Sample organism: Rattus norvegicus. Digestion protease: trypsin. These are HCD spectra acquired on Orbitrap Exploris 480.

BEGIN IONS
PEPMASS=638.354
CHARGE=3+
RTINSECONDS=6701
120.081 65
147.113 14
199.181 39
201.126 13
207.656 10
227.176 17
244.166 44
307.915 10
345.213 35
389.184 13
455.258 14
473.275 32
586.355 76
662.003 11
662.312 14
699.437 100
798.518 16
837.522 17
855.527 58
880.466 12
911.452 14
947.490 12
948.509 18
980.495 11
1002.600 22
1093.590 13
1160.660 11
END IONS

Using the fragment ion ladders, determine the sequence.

The neutral mass of the precursor (m/z 638.354, 3+) is 1912.040 Da.

y ladder from the C-terminus, baseline water + proton = 19.018:
y1 147.113: +128.095 = K
y2 244.166: +97.053 = P
y3 345.213: +101.047 = T
y4 473.275: +128.062 = Q
y5 586.355: +113.080 = L/I
y6 699.437: +113.082 = L/I
y7 798.518: +99.081 = V
y8 855.527: +57.009 = G
y9 1002.600: +147.073 = F
y11 1160.660: +158.060 = tentatively A + S, or G + T, order unknown
Mass difference, last y ion to MH+: 752.39 = a stretch of undetermined residues

b ions read from the N-terminal end; the starting point is a proton (1.007):
b2 227.176: +226.169 = possibly L/I + L/I
b? 911.452: +684.276 = a stretch of undetermined residues

Given the precursor mass, the b ion at 227.176 and the y ion at 1160.660 break bonds that are 526.22 apart: a stretch of undetermined residues

Sequence with mass gaps: [gap 226.169][gap 526.22][gap 158.060]FGVLLQTPK. Each L may be isoleucine.

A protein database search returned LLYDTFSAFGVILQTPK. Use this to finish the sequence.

- LL: calculated 226.168, observed 226.169
- YDTF: calculated 526.206, observed 526.22
- SA: calculated 158.069, observed 158.060
Peptide mass: 1912.035 Da (calculated).

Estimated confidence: 0.99
Peak assignments: 120.08: Imm-F, 147.11: y1, 199.18: a2, 227.18: b2, 244.17: y2, 345.21: y3, 455.26: y4-H2O, 473.28: y4, 586.36: y5, 699.44: y6, 798.52: y7, 837.52: y8-H2O, 855.53: y8, 911.45: b8, 1002.60: y9, 1160.66: y11